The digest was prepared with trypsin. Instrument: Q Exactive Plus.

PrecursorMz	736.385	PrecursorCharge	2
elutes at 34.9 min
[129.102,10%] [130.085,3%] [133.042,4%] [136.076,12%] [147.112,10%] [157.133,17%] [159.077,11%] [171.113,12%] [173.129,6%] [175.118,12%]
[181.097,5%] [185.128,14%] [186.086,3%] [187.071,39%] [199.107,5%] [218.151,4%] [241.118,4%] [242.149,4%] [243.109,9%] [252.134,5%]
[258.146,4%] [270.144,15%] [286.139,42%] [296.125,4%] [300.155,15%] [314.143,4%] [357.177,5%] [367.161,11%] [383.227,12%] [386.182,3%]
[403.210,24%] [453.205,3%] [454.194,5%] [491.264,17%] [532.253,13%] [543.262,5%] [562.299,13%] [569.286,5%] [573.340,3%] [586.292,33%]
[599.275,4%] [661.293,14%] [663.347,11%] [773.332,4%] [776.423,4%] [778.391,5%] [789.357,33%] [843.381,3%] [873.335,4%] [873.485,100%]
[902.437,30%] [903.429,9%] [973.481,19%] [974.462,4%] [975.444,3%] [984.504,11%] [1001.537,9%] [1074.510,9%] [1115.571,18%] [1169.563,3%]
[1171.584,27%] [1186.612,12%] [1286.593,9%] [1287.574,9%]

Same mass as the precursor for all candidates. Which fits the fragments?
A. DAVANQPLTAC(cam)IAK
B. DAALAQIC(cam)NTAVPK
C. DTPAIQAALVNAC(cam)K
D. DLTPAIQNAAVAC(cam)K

Option A, DAVANQPLTAC(cam)IAK. Per candidate, the matched b and y ions number 14 for A, 2 for B, 1 for C and 1 for D.

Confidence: 99%
Annotated peaks:
y1-H2O	129.102
y1-NH3	130.085
imm. C(cam)	133.042
y1	147.112
int IA-CO	157.133
a2	159.077
int AV	171.113
int IA	185.128
int AN	186.086
b2	187.071
y2	218.151
int AVA	242.149
int NQ	243.109
a3	258.146
b3	286.139
int ANQ	314.143
b4	357.177
int PLTA	383.227
b5-H2O	453.205
b5-NH3	454.194
y4	491.264
int PLTAC(cam)	543.262
y5	562.299
b6	599.275
y6	663.347
y7	776.423
y8	873.485
y9-NH3	984.504
y9	1001.537
y10	1115.571
y11	1186.612